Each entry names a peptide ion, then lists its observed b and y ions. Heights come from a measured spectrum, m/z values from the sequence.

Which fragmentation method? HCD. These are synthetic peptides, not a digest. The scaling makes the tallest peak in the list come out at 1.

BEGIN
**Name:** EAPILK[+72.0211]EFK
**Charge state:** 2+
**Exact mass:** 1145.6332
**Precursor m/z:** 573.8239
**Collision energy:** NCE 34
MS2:
147.113 = 0.18 = y1; 201.087 = 0.11 = b2; 294.181 = 0.27 = y2
298.140 = 0.03 = b3; 312.174 = 0.01 = y4++; 368.716 = 0.01 = y5++
423.224 = 0.13 = y3; 425.258 = 0.01 = y6++; 473.784 = 0.49 = y7++
623.340 = 0.43 = y4; 736.424 = 1.00 = y5; 849.508 = 0.46 = y6
946.561 = 0.39 = y7
END

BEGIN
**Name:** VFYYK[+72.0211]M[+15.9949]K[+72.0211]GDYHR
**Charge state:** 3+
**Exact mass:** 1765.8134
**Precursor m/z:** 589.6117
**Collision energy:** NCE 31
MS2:
156.593 = 0.01 = y2++; 175.119 = 1.00 = y1; 247.144 = 0.40 = b2
410.207 = 0.06 = b3; 424.206 = 0.07 = y6++; 475.241 = 0.31 = y3
497.724 = 0.02 = y7++; 597.782 = 0.33 = y8++; 647.290 = 0.63 = y5
679.314 = 0.18 = y9++; 760.846 = 0.41 = y10++; 773.387 = 0.03 = b5
834.380 = 0.10 = y11++; 847.406 = 0.37 = y6; 920.422 = 0.03 = b6
994.441 = 0.37 = y7; 1194.557 = 0.09 = y8; 1357.620 = 0.04 = y9
1520.684 = 0.01 = y10
END

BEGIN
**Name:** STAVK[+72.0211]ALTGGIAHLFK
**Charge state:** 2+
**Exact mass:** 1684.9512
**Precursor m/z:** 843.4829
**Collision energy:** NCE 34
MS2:
147.113 = 0.22 = y1; 189.087 = 0.04 = b2; 260.124 = 0.26 = b3
294.181 = 0.10 = y2; 359.193 = 0.13 = b4; 407.265 = 0.07 = y3
472.272 = 0.04 = y9++; 544.324 = 0.15 = y4; 559.309 = 0.06 = b5
615.361 = 0.10 = y5; 630.346 = 0.07 = b6; 743.430 = 0.02 = b7
785.467 = 0.05 = y7; 842.488 = 0.21 = y8; 844.477 = 1.00 = b8
943.536 = 0.29 = y9; 1056.620 = 0.31 = y10; 1127.657 = 0.38 = y11
1327.773 = 0.21 = y12; 1426.842 = 0.03 = y13
END